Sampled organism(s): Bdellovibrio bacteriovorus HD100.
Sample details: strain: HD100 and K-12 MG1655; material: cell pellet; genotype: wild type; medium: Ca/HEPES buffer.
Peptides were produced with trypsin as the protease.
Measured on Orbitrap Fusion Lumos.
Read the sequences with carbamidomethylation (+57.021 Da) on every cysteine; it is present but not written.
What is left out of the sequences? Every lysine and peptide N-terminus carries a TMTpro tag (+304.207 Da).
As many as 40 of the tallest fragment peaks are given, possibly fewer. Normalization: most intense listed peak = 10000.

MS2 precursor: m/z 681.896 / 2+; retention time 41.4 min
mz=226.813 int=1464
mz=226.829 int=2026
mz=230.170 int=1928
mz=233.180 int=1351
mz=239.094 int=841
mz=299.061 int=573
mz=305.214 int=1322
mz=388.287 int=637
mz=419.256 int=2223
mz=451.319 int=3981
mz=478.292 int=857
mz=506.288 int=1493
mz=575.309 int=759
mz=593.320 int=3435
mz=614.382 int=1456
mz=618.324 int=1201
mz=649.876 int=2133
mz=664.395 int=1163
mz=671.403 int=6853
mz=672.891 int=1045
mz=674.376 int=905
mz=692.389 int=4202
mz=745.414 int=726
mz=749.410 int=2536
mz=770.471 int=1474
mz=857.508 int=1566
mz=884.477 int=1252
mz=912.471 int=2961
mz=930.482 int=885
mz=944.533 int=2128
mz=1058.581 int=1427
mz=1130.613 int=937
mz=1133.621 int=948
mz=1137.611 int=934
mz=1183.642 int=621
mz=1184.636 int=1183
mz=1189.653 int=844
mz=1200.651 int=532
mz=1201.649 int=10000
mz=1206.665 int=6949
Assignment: NSSVGYK 99%
Modified residues: only the fixed ones; Explained intensity: 52%; Bonds covered: 6 of 6; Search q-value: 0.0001; Protein's organism: Bdellovibrio bacteriovorus; Observed mass: 1361.777 Da
Fragment assignments: 305.214 is intact tag | 419.256 is b1 | 451.319 is y1 | 478.292 is a2 | 506.288 is b2 | 575.309 is b3-H2O | 593.320 is b3 | 614.382 is y2 | 664.395 is a4 | 671.403 is y3 | 672.891 is precursor-H2O++ | 674.376 is b4-H2O | 692.389 is b4 | 749.410 is b5 | 770.471 is y4 | 857.508 is y5 | 884.477 is a6 | 912.471 is b6 | 944.533 is y6